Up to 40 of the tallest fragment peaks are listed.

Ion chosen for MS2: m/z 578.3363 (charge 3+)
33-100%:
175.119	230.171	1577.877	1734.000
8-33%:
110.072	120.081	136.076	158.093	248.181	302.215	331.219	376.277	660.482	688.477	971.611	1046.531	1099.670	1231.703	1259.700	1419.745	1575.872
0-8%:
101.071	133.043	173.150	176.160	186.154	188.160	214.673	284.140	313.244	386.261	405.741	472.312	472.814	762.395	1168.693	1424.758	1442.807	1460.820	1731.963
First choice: (tmt)-TK(tmt)PWQC(cam)LSVR
Reliability: confident
Also possible: none in contention
Molecular formula: C72[13C]8H131N19[15N]2O19S; Theoretical neutral mass: 1731.9860 Da; Backbone bonds with an ion: 6 of 9; Observed mass: 1731.987 Da; Order taken from the database: P3-W4, L7-V9
Peak identities: {"imm Q": 101.071, "imm C(cam)": 133.043, "y1-NH3": 158.093, "y1": 175.119, "whole tag": 230.171, "b1": 331.219, "a2": 660.482, "b2": 688.477, "y6": 762.395, "b4": 971.611, "b5": 1099.670, "a6": 1231.703, "b6": 1259.700}

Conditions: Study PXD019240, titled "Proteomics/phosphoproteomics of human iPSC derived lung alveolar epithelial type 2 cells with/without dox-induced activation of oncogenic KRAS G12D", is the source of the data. In terms of species, the sample is from Homo sapiens. The sample: strain: iPSC line with NKX2-1 GFP and SFTPC tdTomato reporters; material: iPSC-derived alveolar epithelial type 2 cells; genotype: doxycycline-inducible KRAS G12D in AAVS1; extract: whole proteome; tmt mix: doxycycline vs vehicle. Cleavage enzyme: trypsin. The data come from Q Exactive HF-X. Processing: isotope clusters collapsed and converted to charge 1; other peaks left as measured.